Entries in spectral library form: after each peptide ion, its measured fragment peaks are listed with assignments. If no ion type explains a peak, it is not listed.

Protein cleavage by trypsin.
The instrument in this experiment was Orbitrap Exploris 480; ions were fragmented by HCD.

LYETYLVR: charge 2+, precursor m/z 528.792
102.056 : 5 immonium E, 136.076 : 84 immonium Y, 175.119 : 18 y1, 247.110 : 8 internal TY-H2O, 249.161 : 64 a2,
265.119 : 8 internal TY, 277.156 : 13 b2, 293.115 : 7 internal YE, 370.245 : 4 y3-NH3, 387.272 : 5 y3,
550.339 : 15 y4, 651.386 : 38 y5, 762.421 : 10 y6-H2O, 780.429 : 100 y6, 943.492 : 31 y7
Posterior probability: 0.99